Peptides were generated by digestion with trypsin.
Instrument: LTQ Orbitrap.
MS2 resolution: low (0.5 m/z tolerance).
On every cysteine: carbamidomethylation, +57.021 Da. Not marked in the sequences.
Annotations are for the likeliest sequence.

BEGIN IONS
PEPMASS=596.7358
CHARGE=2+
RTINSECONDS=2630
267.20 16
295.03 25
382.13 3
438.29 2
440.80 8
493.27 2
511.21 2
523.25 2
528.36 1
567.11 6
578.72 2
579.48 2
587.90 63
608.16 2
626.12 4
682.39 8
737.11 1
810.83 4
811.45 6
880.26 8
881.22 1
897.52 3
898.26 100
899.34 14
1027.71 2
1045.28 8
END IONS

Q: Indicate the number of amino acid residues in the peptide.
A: Length: 9 residues.

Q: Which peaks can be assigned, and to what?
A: [(567.11, "y4"), (682.39, "y5"), (811.45, "y6"), (898.26, "y7"), (1045.28, "y8"), (523.25, "y8 2+"), (295.03, "b2"), (382.13, "b3"), (511.21, "b4"), (626.12, "b5"), (880.26, "y7-H2O"), (440.80, "y7-H2O 2+"), (493.27, "b4-H2O"), (608.16, "b5-H2O"), (267.20, "a2"), (587.90, "parent-H2O 2+"), (899.34, "y7 isotope")]

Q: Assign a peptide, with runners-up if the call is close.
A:
#1 FFSEDECMK | near certain, 99%